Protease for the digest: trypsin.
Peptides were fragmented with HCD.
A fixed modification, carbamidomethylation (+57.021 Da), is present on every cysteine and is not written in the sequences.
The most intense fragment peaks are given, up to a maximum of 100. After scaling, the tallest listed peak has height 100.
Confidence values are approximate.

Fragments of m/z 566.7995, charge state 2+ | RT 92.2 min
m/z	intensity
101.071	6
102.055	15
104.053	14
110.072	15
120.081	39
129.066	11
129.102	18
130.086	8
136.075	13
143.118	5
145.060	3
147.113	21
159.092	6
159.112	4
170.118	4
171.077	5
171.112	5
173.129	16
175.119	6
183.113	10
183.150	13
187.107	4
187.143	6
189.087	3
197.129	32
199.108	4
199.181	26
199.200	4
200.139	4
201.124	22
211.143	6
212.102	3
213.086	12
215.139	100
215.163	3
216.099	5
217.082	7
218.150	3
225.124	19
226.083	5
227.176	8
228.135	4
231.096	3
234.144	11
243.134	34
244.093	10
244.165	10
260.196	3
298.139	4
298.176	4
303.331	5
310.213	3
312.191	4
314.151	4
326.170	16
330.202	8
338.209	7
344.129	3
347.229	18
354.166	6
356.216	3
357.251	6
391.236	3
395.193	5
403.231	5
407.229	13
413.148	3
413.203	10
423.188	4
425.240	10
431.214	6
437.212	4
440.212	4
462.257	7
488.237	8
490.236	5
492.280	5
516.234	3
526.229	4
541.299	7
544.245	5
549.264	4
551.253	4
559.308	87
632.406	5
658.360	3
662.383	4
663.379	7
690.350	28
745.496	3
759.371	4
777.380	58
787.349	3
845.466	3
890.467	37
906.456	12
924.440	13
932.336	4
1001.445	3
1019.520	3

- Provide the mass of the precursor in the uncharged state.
  First m/z − 1.00728, then × 2: 1131.584 Da.

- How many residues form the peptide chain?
  It has 10 residues.

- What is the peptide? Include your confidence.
  EILSMPDLSK, 99%

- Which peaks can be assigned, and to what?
  a1 (102.055), imm(M) (104.053), y1-18 (129.102), y1-17 (130.086), y1 (147.113), LS-28 internal (173.129), LS-18 internal (183.113), IL-28 internal (199.181), LS internal (201.124), PD internal (213.086), a2 (215.139), b2-18 (225.124), IL internal (227.176), y2 (234.144), b2 (243.134), PDL internal (326.170), y3-17 (330.202), b3-18 (338.209), MPD internal (344.129), y3 (347.229), b3 (356.216), PDLS internal (413.203), b4-18 (425.240), y4 (462.257), y5-18 (541.299), y5 (559.308), y6 (690.350), y7-18 (759.371), y7 (777.380), y8 (890.467)

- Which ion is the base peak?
  m/z 215.139 is due to a2, that is, the first 2 residues (EI), charge 1+, minus CO.

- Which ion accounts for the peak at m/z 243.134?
  m/z 243.134, ion b2, the first 2 residues (EI), charge 1+.

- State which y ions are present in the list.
  y1, y2, y3, y4, y5, y6, y7 and y8.

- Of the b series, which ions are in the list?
  b2 and b3.